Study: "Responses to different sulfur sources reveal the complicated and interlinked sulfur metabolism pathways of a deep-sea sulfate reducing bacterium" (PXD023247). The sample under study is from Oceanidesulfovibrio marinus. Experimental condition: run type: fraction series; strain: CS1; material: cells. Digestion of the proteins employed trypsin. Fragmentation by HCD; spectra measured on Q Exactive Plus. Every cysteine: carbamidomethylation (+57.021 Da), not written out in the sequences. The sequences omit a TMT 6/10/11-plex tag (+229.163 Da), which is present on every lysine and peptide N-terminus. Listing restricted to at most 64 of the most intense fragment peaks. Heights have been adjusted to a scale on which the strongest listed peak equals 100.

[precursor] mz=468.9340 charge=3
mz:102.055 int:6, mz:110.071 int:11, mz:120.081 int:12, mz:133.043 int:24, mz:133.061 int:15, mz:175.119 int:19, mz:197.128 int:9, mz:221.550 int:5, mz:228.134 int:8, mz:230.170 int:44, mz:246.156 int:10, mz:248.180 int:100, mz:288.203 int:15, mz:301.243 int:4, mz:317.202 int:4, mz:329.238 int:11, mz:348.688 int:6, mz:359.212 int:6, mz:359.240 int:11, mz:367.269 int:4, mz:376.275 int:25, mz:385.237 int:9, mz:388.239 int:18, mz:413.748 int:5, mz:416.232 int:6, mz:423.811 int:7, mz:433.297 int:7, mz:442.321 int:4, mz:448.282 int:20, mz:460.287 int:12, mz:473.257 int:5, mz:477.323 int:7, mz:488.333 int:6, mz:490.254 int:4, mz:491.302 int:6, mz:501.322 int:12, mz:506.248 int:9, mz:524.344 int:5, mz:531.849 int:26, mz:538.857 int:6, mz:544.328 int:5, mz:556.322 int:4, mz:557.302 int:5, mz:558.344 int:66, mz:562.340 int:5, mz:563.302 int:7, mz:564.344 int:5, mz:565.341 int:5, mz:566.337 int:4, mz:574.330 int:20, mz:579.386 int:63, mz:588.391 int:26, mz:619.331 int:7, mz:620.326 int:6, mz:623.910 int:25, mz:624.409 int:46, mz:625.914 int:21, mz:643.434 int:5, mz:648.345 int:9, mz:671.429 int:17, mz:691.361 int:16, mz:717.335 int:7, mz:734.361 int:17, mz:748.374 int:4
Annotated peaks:
175.12: y1 +R
246.16: y2 +A
359.24: y3 +I
460.29: y4 +T
574.33: y5 +N
734.36: y6 +C
317.20: b1 +S
388.24: b2 +A
501.32: b3 +I
558.34: b4 +G
671.43: b5 +L
556.32: y5-H2O
557.30: y5-NH3
717.34: y6-NH3
643.43: a5
133.04: immonium C(cam)
230.17: cleaved tag
Proposed sequence: SAIGLCNTIAR (high)
Modified residues: only the fixed ones | Calculated mass: 1403.7758 Da | Explained intensity: 32% | Bonds covered: 10 of 10 | Source protein: HD family phosphohydrolase (DQK91_03820, A0A6P1ZL16) | Position in protein: 7-17 | Precursor neutral mass: 1403.780 Da